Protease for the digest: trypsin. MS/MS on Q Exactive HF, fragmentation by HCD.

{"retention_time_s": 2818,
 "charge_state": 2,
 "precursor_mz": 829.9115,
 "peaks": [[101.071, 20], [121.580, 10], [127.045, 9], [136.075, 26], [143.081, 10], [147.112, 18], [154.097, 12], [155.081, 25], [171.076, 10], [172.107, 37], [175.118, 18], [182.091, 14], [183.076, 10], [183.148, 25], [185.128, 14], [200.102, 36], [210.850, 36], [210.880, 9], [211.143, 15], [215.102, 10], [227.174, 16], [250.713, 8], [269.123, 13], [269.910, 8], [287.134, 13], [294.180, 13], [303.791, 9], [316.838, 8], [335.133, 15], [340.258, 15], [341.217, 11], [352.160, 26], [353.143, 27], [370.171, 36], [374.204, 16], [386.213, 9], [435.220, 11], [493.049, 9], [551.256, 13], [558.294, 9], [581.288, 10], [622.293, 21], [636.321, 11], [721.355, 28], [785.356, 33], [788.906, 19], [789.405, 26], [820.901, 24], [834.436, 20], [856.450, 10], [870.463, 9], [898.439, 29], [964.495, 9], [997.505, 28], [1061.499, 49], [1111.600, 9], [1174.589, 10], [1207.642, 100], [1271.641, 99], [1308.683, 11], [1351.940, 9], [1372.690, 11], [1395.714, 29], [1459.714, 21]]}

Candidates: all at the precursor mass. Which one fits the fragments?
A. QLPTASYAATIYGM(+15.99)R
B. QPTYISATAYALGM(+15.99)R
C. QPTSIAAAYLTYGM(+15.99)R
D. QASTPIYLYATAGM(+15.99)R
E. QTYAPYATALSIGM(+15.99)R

D (QASTPIYLYATAGM(+15.99)R). Match counts for b and y ions: 3 for A, 2 for B, 2 for C, 13 for D and 1 for E.

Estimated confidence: almost certain, 99%
Peak annotations: 101.07: a1, 136.08: immonium Y, 172.11: a2, 175.12: y1, 182.09: b2-H2O, 183.08: b2-NH3, 183.15: internal PI-CO, 200.10: b2, 211.14: internal PI, 269.12: b3-H2O, 287.13: b3, 370.17: b4-H2O, 374.20: internal PIY, 386.21: y4-CH4SO, 551.26: y5, 558.29: y6-CH4SO, 581.29: b6-NH3, 622.29: y6, 636.32: y11 2+, 721.36: y13-H2O 2+, 785.36: y7, 820.90: precursor-H2O 2+, 834.44: y8-CH4SO, 856.45: b8-H2O, 898.44: y8, 997.51: y9-CH4SO, 1061.50: y9, 1174.59: y10, 1207.64: y11-CH4SO, 1271.64: y11, 1308.68: y12-CH4SO, 1372.69: y12, 1395.71: y13-CH4SO, 1459.71: y13